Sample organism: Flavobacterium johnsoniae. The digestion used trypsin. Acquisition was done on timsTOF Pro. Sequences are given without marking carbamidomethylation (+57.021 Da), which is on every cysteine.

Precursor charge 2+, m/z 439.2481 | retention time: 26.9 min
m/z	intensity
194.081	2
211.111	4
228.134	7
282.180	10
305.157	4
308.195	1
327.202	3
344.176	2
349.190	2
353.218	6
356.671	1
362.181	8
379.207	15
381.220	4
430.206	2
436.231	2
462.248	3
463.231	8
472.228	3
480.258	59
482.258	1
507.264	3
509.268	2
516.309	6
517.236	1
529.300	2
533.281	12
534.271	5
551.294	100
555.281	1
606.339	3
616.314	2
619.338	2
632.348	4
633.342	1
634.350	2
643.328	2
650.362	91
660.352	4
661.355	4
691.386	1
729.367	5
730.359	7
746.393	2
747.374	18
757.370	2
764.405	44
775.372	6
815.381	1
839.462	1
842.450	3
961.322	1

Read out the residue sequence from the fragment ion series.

Taking the precursor at m/z 439.2481 with its charge of 2+, we get a neutral mass of 876.482 Da.

Here is the y series, read from the C-terminus and starting from water plus a proton (19.018):
y ion 379.207: +360.189 = a stretch of undetermined residues
y ion 480.258: +101.051 = T
y ion 551.294: +71.036 = A
y ion 650.362: +99.068 = V
y ion 764.405: +114.043 = N
Spacing between the final y ion and MH+: 113.08 = L/I

b ladder, read from the N-terminal end, beginning with a proton (1.007):
b2 228.134: +227.127 = possibly A + R, or L/I + N, or Q + V
b3 327.202: +99.068 = V

That gives LNVAT[gap 360.189]; these steps do not settle the rest. Each L may be isoleucine.

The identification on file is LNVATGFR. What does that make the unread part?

360.189 = GFR (calculated 360.191)
Whole peptide: calculated 876.482 Da, measured 876.482.

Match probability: 0.99
Peak assignments: b2 (228.134) | y2-NH3 (305.157) | b3 (327.202) | y3-NH3 (362.181) | y3 (379.207) | y4-H2O (462.248) | y4-NH3 (463.231) | y4 (480.258) | b5-NH3 (482.258) | y5-H2O (533.281) | y5-NH3 (534.271) | y5 (551.294) | y6-H2O (632.348) | y6-NH3 (633.342) | y6 (650.362) | y7-H2O (746.393) | y7-NH3 (747.374) | y7 (764.405)